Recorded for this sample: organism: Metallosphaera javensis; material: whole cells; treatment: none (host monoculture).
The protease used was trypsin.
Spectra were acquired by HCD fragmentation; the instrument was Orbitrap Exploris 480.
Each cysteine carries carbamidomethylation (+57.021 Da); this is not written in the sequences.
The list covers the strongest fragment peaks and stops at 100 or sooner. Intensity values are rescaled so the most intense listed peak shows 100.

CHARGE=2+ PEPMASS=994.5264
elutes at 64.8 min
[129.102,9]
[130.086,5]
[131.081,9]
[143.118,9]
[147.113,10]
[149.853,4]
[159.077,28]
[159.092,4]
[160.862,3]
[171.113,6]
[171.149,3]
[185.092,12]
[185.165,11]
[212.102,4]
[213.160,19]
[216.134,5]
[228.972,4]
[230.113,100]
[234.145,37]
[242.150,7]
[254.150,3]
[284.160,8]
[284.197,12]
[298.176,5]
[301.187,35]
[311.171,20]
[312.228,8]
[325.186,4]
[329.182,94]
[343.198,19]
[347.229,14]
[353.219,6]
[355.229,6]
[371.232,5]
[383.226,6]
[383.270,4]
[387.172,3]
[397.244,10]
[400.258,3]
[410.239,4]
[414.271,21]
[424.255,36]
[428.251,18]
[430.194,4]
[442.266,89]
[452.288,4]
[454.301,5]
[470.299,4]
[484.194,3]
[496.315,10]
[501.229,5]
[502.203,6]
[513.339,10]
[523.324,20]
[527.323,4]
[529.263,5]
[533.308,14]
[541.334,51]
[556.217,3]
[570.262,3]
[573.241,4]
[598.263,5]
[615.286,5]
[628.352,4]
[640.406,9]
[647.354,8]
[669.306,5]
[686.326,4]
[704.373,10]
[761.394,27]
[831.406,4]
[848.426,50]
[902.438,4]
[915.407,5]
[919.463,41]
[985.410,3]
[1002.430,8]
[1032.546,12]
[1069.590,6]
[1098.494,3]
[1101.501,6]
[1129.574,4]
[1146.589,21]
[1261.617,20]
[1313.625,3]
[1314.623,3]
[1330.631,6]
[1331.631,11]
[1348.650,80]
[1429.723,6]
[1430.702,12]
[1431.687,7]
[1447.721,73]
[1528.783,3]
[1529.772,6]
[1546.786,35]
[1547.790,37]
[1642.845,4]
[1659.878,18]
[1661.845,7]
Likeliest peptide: SAAVVVVSDNLATGGNWISK, very high, 99%
Modifications: none; Precursor error: +0.4 ppm; Explained intensity: 35%; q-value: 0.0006
Peak annotations: y1-H2O 129.10; y1-NH3 130.09; a2 131.08; y1 147.11; b2 159.08; immonium W 159.09; b3-H2O 212.10; y2-H2O 216.13; b3 230.11; y2 234.15; AAV internal 242.15; a4 301.19; b4-H2O 311.17; b4 329.18; LATG internal 343.20; y3 347.23; a5 400.26; b5-H2O 410.24; b5 428.25; SDNL internal 430.19; b6 527.32; y4 533.31; y5 647.35; y6 704.37; y7 761.39; y16-NH3 1642.85; y16 1659.88